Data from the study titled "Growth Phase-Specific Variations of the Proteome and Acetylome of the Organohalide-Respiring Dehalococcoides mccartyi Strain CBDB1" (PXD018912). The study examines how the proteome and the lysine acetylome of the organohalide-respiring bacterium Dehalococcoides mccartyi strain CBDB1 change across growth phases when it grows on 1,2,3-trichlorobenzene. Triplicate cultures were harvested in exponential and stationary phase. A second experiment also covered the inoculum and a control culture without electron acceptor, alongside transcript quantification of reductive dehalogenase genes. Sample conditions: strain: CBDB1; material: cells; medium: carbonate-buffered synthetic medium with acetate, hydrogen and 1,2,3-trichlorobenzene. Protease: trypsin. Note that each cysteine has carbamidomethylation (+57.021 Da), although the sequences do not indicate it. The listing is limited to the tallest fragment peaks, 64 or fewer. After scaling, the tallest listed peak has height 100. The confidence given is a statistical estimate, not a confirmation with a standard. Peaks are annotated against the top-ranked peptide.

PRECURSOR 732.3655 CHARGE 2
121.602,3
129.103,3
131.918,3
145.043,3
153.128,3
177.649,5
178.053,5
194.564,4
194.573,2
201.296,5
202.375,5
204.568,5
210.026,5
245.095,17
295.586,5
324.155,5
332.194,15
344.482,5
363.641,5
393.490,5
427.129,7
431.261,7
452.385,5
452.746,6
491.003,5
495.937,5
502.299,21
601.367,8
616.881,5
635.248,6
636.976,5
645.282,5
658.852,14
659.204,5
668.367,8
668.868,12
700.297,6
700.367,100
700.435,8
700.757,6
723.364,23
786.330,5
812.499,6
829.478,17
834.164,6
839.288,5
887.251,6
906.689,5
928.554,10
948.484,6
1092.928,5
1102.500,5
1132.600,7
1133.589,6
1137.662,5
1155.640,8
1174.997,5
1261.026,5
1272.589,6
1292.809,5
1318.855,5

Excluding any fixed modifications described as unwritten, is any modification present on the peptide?
Yes. Mods: oxidation on M1 and oxidation on M5.

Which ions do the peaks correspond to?
129.103 [y1-H2O]; 245.095 [b2]; 332.194 [y3]; 431.261 [y4]; 502.299 [y5]; 601.367 [y6]; 635.248 [b6]; 658.852 [y13^2+]; 700.297 [b7-CH4SO]; 700.367 [p-CH4SO^2+]; 700.435 [y7]; 723.364 [p-H2O^2+]; 829.478 [y8]; 928.554 [y9]; 1132.600 [y11]; 1155.640 [y12-CH4SO]

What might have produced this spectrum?
M(ox)PSGM(ox)VEVVAVNAK (prob. 99%)

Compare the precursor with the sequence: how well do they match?
The theoretical value, m/z 732.3653, yields a relative error of +0.3 ppm.

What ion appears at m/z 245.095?
The ion observed at m/z 245.095 is b2. It represents the first 2 residues (MP), charge 1+.